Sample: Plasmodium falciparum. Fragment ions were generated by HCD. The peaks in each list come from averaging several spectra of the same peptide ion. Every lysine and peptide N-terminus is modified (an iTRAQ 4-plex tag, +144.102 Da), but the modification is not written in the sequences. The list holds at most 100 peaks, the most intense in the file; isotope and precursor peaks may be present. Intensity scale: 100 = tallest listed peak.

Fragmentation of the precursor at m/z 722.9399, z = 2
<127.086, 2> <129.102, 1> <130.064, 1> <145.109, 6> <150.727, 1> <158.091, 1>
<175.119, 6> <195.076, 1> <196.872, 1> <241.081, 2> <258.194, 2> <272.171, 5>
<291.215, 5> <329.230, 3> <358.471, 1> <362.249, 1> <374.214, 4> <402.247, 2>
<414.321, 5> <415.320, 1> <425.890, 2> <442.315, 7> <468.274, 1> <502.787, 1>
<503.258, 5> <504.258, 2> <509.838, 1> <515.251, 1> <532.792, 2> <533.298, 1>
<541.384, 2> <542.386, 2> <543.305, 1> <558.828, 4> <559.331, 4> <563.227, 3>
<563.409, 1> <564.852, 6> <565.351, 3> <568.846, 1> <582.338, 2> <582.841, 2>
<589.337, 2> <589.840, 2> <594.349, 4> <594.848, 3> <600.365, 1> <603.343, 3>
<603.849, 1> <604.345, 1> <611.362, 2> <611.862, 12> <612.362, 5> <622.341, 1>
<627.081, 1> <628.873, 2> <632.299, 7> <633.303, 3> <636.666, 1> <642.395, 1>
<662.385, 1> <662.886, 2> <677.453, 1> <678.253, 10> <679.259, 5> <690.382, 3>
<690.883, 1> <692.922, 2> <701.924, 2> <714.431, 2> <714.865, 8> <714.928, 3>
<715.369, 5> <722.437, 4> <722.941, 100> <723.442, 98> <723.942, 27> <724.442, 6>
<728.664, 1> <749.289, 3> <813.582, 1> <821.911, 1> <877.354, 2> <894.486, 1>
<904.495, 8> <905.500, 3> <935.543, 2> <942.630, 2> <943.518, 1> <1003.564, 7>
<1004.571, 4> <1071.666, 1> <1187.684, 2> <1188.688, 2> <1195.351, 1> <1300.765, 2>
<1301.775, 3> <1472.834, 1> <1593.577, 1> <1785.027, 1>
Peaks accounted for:
mz,ion
175.119,y1 +R
374.214,y3 +QA
503.258,y4 +E
632.299,y5 +E
904.495,y6 +K
1003.564,y7 +V
558.828,y8^2+ +I
1187.684,y9 +A
594.349,y9^2+
258.194,b1 +I
329.230,b2 +A
442.315,b3 +I
541.384,b4 +V
813.582,b5 +K
942.630,b6 +E
1071.666,b7 +E
600.365,b8^2+ +Q
158.091,y1-NH3
414.321,a3
714.431,prec-NH3^2+
722.941,prec^2+
145.109,cleaved tag
415.320,a3 13C
504.258,y4 13C
559.331,y8^2+ 13C
594.848,y9^2+ 13C
633.303,y5 13C
723.442,prec^2+ 13C
723.942,prec^2+ 13C2
724.442,prec^2+ 13C3
905.500,y6 13C
1004.571,y7 13C
1188.688,y9 13C
ID: IAIVKEEQAR
Reliability: 99%
Close rivals: -
Modified residues: only the fixed ones | Monoisotopic mass: 1443.8653 Da | Bonds covered: 9 of 9